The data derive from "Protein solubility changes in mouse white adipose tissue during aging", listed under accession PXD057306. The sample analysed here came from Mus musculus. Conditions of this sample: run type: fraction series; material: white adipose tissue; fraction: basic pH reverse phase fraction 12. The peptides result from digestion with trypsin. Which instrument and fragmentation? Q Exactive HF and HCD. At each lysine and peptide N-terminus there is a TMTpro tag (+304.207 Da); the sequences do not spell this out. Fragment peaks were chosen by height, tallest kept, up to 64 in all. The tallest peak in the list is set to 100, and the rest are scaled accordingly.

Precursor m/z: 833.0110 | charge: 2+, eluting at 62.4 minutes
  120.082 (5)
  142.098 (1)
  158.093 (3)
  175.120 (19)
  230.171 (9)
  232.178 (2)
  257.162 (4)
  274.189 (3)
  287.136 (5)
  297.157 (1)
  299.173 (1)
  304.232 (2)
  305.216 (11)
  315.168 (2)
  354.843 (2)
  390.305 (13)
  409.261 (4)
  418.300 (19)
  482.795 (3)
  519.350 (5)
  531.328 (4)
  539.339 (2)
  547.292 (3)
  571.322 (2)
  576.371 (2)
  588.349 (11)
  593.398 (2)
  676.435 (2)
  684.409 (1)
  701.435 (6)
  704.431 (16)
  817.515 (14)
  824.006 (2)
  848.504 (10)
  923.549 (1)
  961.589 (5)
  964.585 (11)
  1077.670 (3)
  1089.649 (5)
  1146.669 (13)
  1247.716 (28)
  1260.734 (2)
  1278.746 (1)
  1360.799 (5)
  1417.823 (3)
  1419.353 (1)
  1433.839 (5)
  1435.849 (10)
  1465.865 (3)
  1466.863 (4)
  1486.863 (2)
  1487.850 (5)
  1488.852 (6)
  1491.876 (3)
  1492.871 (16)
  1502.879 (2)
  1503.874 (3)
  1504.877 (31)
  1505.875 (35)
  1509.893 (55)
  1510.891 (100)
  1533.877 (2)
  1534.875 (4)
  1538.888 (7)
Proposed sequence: LTGQIFLGGSIVR
Conf.: high, 99%
PTMs: only the fixed ones
Elemental formula: C70[13C]7H130N18[15N]2O20
Mass error: +7.7 ppm
Intensity explained: 40%
Protein's organism: Mus musculus
Order not shown by the fragments: G9-S10
Fragment annotation:
  120.082 (5) = F immonium
  142.098 (1) = ?
  158.093 (3) = y_1-17
  175.120 (19) = y_1
  230.171 (9) = ?
  232.178 (2) = ?
  257.162 (4) = y_2-17
  274.189 (3) = y_2
  287.136 (5) = int TGQ
  297.157 (1) = ?
  299.173 (1) = int GQI
  304.232 (2) = ?
  305.216 (11) = cleaved tag
  315.168 (2) = int LGGS
  354.843 (2) = ?
  390.305 (13) = a_1
  409.261 (4) = ?
  418.300 (19) = b_1
  482.795 (3) = ?
  519.350 (5) = b_2
  531.328 (4) = y_5
  539.339 (2) = ?
  547.292 (3) = ?
  571.322 (2) = y_6-17
  576.371 (2) = b_3
  588.349 (11) = y_6
  593.398 (2) = ?
  676.435 (2) = a_4
  684.409 (1) = y_7-17
  701.435 (6) = y_7
  704.431 (16) = b_4
  817.515 (14) = b_5
  824.006 (2) = p-18^2
  848.504 (10) = y_8
  923.549 (1) = ?
  961.589 (5) = y_9
  964.585 (11) = b_6
  1077.670 (3) = b_7
  1089.649 (5) = y_10
  1146.669 (13) = y_11
  1247.716 (28) = y_12
  1260.734 (2) = b_10-18
  1278.746 (1) = b_10
  1360.799 (5) = ?
  1417.823 (3) = ?
  1419.353 (1) = ?
  1433.839 (5) = ?
  1435.849 (10) = ?
  1465.865 (3) = ?
  1466.863 (4) = ?
  1486.863 (2) = ?
  1487.850 (5) = ?
  1488.852 (6) = ?
  1491.876 (3) = ?
  1492.871 (16) = ?
  1502.879 (2) = ?
  1503.874 (3) = ?
  1504.877 (31) = ?
  1505.875 (35) = ?
  1509.893 (55) = ?
  1510.891 (100) = ?
  1533.877 (2) = ?
  1534.875 (4) = ?
  1538.888 (7) = ?